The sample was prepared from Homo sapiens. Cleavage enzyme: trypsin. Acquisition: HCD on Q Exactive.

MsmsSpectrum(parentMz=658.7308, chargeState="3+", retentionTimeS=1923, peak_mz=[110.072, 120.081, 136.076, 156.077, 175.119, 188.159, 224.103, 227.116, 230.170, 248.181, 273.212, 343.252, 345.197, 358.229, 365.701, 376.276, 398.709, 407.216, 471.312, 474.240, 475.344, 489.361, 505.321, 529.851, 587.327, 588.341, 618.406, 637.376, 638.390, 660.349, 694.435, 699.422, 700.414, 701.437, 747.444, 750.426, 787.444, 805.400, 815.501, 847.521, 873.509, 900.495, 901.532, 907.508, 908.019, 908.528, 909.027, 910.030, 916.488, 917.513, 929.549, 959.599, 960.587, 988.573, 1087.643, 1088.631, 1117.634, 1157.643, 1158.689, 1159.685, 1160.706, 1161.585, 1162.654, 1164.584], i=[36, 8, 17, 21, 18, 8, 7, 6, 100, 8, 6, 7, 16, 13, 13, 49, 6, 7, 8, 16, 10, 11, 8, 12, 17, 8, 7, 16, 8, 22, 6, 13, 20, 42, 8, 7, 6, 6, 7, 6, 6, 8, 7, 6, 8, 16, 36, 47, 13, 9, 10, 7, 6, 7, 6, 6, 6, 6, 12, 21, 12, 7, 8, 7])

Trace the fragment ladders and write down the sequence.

Precursor m/z 658.7308 at 3+ works out to 1973.171 Da neutral mass.

For the y series, read from the C-terminus and start from water plus a proton (19.018):
y1 376.276: +357.258 = K(+229.16)
y2 475.344: +99.068 = V
y4 701.437: +226.093 = perhaps E + P (order unknown)
Beyond the last y ion, up to the whole peptide (MH+): 1272.74 = a stretch that the mass alone does not identify

b-ion series, N-terminus onward, starting at 1.007 (a proton):
b1 345.197: +344.190 = D with the terminal +229.16
b2 474.240: +129.043 = E
b3 587.327: +113.087 = L/I
b4 700.414: +113.087 = L/I
b5 787.444: +87.030 = S
b6 916.488: +129.044 = E

Between the cleavages of b 916.488 and y 701.437, by the precursor mass: 357.26 = K(+229.16)

What the steps support is (+229.16)-DELLSEK(+229.16)(226.093 Da)VK(+229.16); they leave the rest open. I and L are not distinguished.

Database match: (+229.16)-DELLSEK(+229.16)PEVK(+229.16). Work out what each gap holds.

PE weighs 226.095, for the gap of 226.093.
Its calculated mass is 1973.165 Da, and the precursor gives 1973.171.

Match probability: 0.99
Identified fragments: y1 376.28, y2 475.34, y4 701.44, y5^2+ 529.85, y8^2+ 694.44, y10^2+ 815.50, b1 345.20, b2 474.24, b3 587.33, b4 700.41, b5 787.44, b6 916.49, b7^2+ 637.38, b9^2+ 750.43, intact tag 230.17
Likely co-fragmented peptide: (+229.16)-QLVEIEK(+229.16), 2+, precursor 658.91. Ions: b2 471.31, y2 505.32, y3 618.41, b4 699.42, y4 747.44, y6 959.60